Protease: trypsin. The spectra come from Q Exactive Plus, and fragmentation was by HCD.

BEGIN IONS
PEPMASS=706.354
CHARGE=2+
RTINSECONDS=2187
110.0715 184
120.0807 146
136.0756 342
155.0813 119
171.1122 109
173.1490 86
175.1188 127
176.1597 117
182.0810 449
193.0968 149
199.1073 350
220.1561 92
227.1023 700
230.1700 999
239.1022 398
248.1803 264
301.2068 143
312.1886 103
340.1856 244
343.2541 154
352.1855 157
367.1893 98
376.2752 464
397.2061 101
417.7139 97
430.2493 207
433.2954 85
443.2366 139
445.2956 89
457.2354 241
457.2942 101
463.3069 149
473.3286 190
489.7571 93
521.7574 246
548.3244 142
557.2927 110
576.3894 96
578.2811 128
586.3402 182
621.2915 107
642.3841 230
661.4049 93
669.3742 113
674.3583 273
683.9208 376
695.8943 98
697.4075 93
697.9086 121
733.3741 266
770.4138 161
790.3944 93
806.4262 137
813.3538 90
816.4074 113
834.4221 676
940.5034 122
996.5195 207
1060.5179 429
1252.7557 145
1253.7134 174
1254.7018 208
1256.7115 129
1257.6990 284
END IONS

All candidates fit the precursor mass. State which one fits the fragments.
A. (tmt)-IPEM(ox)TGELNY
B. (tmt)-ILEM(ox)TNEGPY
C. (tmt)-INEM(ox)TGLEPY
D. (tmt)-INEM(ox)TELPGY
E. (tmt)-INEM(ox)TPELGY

E fits best.

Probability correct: 99%
Matched peaks: 136.0756 Y immonium, 182.0810 y1, 230.1700 tag ion, 239.1022 y2, 340.1856 int. PEL, 343.2541 b1, 352.1855 y3, 397.2061 int. PELG, 457.2942 b2, 578.2811 y5, 586.3402 b3, 669.3742 b4-CH4SO, 733.3741 b4, 806.4262 a5, 816.4074 b5-H2O, 834.4221 b5, 996.5195 b7-CH4SO, 1060.5179 b7